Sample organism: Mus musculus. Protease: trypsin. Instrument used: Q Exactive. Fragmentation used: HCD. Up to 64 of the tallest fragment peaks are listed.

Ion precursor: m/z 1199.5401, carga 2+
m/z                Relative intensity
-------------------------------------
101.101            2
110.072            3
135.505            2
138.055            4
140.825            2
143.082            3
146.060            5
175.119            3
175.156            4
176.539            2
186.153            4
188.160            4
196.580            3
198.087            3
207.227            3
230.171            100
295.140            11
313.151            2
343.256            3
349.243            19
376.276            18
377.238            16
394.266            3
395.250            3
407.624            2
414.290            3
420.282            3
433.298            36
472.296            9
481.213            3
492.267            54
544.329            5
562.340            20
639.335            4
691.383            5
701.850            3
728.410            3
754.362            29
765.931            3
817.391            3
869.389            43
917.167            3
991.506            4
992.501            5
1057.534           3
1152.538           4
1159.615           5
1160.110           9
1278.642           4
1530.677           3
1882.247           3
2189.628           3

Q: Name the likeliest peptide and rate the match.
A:
* [TMT6plex]-FDFDDGGTYC[Carbamidomethyl]GGWEEGK[TMT6plex] | secure, 99%

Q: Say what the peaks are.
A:
376.276 y(1)
433.298 y(2)
562.340 y(3)
691.383 y(4)
991.506 y(7)
377.238 b(1)
492.267 b(2)
639.335 b(3)
754.362 b(4)
869.389 b(5)
544.329 y(3)-H2O
349.243 a(1)
230.171 tag ion
992.501 y(7) iso1

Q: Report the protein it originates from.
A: Junctophilin-1 (Jph1, Q9ET80), residues 6 to 22.